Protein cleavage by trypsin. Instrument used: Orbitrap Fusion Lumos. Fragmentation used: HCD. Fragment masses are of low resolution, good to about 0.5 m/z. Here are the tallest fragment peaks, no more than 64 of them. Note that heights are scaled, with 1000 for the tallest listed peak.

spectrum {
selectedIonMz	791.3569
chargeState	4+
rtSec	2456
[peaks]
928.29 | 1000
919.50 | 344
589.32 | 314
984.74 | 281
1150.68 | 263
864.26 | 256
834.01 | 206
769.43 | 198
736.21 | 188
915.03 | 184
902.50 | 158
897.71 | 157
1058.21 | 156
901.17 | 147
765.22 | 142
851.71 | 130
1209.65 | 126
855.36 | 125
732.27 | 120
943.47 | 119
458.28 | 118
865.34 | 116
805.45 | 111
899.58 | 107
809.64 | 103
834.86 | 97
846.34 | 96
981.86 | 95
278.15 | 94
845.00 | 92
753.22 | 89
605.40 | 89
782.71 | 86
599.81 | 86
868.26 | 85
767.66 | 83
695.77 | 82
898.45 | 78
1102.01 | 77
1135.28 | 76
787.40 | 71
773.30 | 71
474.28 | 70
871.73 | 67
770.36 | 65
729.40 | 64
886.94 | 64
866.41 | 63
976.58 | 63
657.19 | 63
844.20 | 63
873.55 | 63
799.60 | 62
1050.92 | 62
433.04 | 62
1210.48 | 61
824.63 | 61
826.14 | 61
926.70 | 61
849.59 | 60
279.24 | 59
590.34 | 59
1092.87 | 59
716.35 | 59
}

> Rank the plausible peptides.
C[+57.0215]PEAMFQPSFLGMESAGIHETSYNSIMK [confident]

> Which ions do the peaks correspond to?
y17²⁺ at 928.29, b5 at 589.32, y18²⁺ at 984.74, b7 at 864.26, y15²⁺ at 834.01, y14²⁺ at 769.43, b6 at 736.21, y19²⁺ at 1058.21, y10 at 1209.65, y8 at 943.47, b4 at 458.28, b7 M+1 at 865.34, y16²⁺ at 899.58, b7-H2O at 846.34, y2 at 278.15, y10²⁺ at 605.40, y10 M+1 at 1210.48, b5 M+1 at 590.34

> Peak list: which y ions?
y2, y8, y10, y14, y15, y16, y17, y18 and y19.

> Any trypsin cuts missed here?
Zero.

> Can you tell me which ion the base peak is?
The annotation at m/z 928.29 is y17²⁺, which stands for the last 17 residues (GMESAGIHETSYNSIMK), charge 2+.